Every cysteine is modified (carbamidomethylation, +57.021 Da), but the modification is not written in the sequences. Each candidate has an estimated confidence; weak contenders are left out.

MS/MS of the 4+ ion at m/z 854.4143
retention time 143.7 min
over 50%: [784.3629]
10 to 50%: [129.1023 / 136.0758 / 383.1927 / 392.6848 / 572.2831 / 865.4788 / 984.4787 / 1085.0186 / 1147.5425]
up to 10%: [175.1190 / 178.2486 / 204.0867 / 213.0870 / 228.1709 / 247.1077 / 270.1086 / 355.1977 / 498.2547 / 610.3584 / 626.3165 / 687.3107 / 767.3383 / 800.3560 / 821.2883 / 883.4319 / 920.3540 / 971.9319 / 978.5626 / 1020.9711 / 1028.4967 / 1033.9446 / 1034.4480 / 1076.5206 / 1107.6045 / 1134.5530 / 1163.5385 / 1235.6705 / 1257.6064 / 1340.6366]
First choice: KVPDGLPSALEQLYM[+15.9949]EH[+15.9949]NNVYTVPDSYFR
Chance of being right: 0.70
Peak annotations: imm Y = 136.0758, y1 = 175.1190, internal PD = 213.0870, b2 = 228.1709, internal PDG = 270.1086, internal GLPS = 355.1977, internal PDGL = 383.1927, y6²⁺ = 392.6848, internal PSALE = 498.2547, y4 = 572.2831, b6 = 610.3584, internal PSALEQ = 626.3165, y5 = 687.3107, y6-NH3 = 767.3383, y6 = 784.3629, b9 = 865.4788, y7 = 883.4319, b10 = 978.5626, y8 = 984.4787, y16²⁺ = 1033.9446, y16²⁺ 13C = 1034.4480, b19²⁺ = 1085.0186, b11 = 1107.6045, b20²⁺ = 1134.5530, y9 = 1147.5425, b12 = 1235.6705, b22-H2O²⁺ = 1257.6064

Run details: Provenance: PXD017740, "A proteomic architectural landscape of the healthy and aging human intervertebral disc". The sample was sourced from Homo sapiens. Conditions of this sample: material: intervertebral disc; extract: 4M guanidine hydrochloride extract, tryptic peptides; fraction: high pH reversed-phase fraction 2. Enzyme: trypsin. Which instrument and fragmentation? Orbitrap Fusion Lumos and HCD.